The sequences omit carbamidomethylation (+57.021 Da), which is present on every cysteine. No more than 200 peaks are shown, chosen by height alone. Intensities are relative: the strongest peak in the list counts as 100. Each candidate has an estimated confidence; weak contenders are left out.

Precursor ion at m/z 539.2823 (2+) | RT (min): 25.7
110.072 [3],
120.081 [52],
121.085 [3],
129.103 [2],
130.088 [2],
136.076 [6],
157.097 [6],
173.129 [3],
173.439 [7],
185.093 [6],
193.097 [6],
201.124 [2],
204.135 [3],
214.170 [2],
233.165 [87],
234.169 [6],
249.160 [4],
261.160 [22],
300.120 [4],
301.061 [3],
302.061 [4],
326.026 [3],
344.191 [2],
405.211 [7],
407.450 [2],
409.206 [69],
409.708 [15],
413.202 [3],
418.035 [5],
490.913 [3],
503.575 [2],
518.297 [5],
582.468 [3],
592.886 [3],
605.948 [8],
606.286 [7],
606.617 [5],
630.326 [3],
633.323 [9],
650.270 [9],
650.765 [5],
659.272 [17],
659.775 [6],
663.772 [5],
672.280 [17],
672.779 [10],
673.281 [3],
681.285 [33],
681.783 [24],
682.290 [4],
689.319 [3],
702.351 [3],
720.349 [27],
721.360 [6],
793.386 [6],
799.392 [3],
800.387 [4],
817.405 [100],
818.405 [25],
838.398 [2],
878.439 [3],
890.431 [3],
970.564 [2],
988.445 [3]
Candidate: FLPSDINSGK
Certainty: very strong, 99%
Elemental formula: C48H76N12O16
Calculated monoisotopic mass: 1076.5502 Da
Explained intensity: 65%
Taxon: Homo sapiens
Neutral mass: 1076.550 Da
Order taken from the database: F1-L2, N7-S8, G9-K10
Ion assignments:
  120.081 immonium F
  121.085 immonium F+i
  129.103 y1-18
  130.088 y1-17
  157.097 internal PS-28
  185.093 internal PS
  204.135 y2
  233.165 a2
  234.169 a2+i
  261.160 b2
  300.120 internal PSD
  405.211 y4
  409.206 y8(2+)
  409.708 y8(2+)+i
  413.202 internal LPSD
  518.297 y5
  633.323 y6
  702.351 y7-18
  720.349 y7
  799.392 y8-18
  800.387 y8-17
  817.405 y8
  818.405 y8+i

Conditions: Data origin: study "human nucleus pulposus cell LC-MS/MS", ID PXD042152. Sample source (organism): Homo sapiens. Sample conditions: material: nucleus pulposus cells; treatment: antibody immunoprecipitation; extract: co-immunoprecipitate, SDS-PAGE in-gel digest. Protease used: trypsin. MS/MS on Q Exactive, fragmentation by HCD.